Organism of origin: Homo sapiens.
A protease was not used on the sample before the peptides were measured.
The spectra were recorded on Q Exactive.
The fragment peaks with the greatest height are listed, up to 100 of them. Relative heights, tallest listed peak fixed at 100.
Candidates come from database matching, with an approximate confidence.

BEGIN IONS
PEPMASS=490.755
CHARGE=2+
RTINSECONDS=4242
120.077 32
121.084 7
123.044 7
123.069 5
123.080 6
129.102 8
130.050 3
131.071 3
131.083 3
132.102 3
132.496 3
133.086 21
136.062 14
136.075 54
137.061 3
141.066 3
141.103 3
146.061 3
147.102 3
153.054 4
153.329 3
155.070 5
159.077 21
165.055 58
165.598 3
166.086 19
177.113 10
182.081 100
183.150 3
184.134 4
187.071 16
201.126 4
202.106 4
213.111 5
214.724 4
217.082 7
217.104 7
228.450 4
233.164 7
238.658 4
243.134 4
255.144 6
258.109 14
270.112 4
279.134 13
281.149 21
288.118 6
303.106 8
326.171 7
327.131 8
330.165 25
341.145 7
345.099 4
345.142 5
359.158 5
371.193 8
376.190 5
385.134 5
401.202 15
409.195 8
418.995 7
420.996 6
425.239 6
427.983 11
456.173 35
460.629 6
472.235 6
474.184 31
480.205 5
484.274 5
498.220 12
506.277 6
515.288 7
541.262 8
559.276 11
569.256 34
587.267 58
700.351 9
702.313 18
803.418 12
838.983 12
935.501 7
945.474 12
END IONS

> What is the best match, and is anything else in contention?
#1 DAASELIVY (confidence 0.99)

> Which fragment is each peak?
182.081 -> y1 | 281.149 -> y2 | 187.071 -> b2 | 258.109 -> b3 | 345.142 -> b4 | 474.184 -> b5 | 587.267 -> b6 | 700.351 -> b7 | 327.131 -> b4-H2O | 456.173 -> b5-H2O | 569.256 -> b6-H2O | 159.077 -> a2 | 559.276 -> a6 | 217.082 -> int. SE | 243.134 -> int. EL | 288.118 -> int. ASE | 330.165 -> int. SEL | 359.158 -> int. AASE | 401.202 -> int. ASEL | 136.075 -> imm Y

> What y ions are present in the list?
y1 and y2.